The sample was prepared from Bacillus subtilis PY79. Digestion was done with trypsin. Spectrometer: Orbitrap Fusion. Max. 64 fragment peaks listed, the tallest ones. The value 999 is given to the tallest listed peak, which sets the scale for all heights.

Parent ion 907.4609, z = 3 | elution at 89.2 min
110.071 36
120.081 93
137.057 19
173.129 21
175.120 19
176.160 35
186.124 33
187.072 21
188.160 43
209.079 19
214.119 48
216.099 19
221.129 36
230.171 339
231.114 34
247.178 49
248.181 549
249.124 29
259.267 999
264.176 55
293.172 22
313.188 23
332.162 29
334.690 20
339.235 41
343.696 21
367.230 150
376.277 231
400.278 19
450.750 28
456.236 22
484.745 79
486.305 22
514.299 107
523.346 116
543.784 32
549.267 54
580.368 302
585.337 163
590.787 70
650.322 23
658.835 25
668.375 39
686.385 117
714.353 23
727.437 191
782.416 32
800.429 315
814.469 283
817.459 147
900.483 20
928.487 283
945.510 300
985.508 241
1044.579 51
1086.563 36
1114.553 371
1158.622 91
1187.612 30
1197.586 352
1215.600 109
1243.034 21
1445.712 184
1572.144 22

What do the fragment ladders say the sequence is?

The precursor, m/z 907.4609 with charge state 3+, has neutral mass 2719.361 Da.

The y series is read from the C-terminus and starts from water plus a proton (19.018):
y1 376.277: +357.259 = K(+229.16)
y2 523.346: +147.069 = F
y3 580.368: +57.022 = G
y4 727.437: +147.069 = F
y5 814.469: +87.032 = S
y6 945.510: +131.041 = M
y7 1044.579: +99.069 = V
y8 1158.622: +114.043 = N
Remaining mass between the last y ion and MH+: 1561.75 = a gap of unknown composition

b ions in order from the N-terminus, measured from a proton (1.007):
b1 367.230: +366.223 = H with the terminal +229.16
b2 514.299: +147.069 = F
b3 585.337: +71.038 = A
b4 686.385: +101.048 = T
b5 800.429: +114.044 = N
b6 928.487: +128.058 = Q
b7 985.508: +57.021 = G
b8 1114.553: +129.045 = E
b9 1215.600: +101.047 = T

The complement of y 1158.622 lies 347.15 from b 1215.600: a gap of unknown composition

Sequence with mass gaps: [+229.1629]-HFATNQGET<gap 347.15>NVMSFGFK[+229.1629].

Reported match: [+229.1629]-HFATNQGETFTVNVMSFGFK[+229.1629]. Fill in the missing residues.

FTV accounts for the 347.15 gap (calc. 347.185).
Its calculated mass is 2719.383 Da, and the precursor gives 2719.361.

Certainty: fairly confident, 90%
Labelled peaks:
110.071: Imm-H
120.081: Imm-F
186.124: int. VN-28
187.072: int. GE
214.119: int. VN
216.099: int. TN
221.129: int. TF-28
230.171: tag ion
231.114: int. TF-18
249.124: int. TF
293.172: b3^2+
313.188: int. VNV
334.690: b4-18^2+
339.235: a1
343.696: b4^2+
367.230: b1
376.277: y1
456.236: b6-17^2+
484.745: b7-17^2+
486.305: a2
514.299: b2
523.346: y2
549.267: b8-17^2+
580.368: y3
585.337: b3
668.375: b4-18
686.385: b4
727.437: y4
782.416: b5-18
800.429: b5
814.469: y5
928.487: b6
945.510: y6
985.508: b7
1044.579: y7
1086.563: a8
1114.553: b8
1158.622: y8
1187.612: a9
1197.586: b9-18
1215.600: b9
1445.712: b11-18